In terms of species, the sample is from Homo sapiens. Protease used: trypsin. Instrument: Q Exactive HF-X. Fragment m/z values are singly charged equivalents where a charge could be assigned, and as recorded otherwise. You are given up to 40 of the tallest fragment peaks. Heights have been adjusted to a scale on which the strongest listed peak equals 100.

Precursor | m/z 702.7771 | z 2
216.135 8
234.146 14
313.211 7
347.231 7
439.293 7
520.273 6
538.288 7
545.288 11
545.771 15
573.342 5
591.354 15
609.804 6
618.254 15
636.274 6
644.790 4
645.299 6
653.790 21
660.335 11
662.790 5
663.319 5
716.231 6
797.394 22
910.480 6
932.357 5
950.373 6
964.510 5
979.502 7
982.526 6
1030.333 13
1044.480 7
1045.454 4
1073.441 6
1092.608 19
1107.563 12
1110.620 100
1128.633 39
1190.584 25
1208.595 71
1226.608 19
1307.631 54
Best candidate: RRS[+79.9663]S[+79.9663]S[+79.9663]PFLSK
Estimated confidence: leaning, 70%
Neutral mass: 1403.540 Da
Ions assigned: 234.146 y(2), 347.231 y(3), 591.354 y(5), 313.211 b(2), 216.135 y(2)-H2O, 573.342 y(5)-H2O, 716.231 b(5)-H3PO4, 1073.441 b(8)-H3PO4, 653.790 prec-H3PO4 2+